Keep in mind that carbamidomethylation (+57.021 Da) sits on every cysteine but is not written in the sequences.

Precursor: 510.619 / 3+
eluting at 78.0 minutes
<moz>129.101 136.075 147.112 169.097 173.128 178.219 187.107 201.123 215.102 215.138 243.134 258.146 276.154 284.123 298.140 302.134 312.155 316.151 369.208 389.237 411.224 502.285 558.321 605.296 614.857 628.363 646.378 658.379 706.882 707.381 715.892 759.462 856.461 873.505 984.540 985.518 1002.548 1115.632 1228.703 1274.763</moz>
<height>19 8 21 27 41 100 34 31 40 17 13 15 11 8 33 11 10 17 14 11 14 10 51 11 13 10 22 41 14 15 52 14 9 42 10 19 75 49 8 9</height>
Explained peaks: 147.112 y1; 276.154 y2; 389.237 y3; 646.378 y5; 759.462 y6; 873.505 y7; 1002.548 y8; 1115.632 y9; 558.321 y9²⁺; 1228.703 y10; 614.857 y10²⁺; 658.379 y11²⁺; 715.892 y12²⁺; 215.102 b2; 302.134 b3; 129.101 y1-H2O; 258.146 y2-H2O; 628.363 y5-H2O; 984.540 y8-H2O; 985.518 y8-NH3; 706.882 y12-H2O²⁺; 707.381 y12-NH3²⁺; 284.123 b3-H2O; 187.107 a2; 173.128 int SL-CO; 201.123 int SL; 215.138 int LE-CO; 243.134 int LE; 298.140 int DSL-H2O; 316.151 int DSL
Best hit: VDSLLENLEKIEK - near certain
Formula: C67H116N16O24 | Share of listed intensity explained: 78% | Precursor neutral mass: 1528.835 Da

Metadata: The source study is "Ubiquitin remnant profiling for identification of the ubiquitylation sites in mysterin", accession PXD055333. The specimen is from Homo sapiens. Protein digestion was performed with trypsin. Setup: Orbitrap Fusion Lumos, HCD.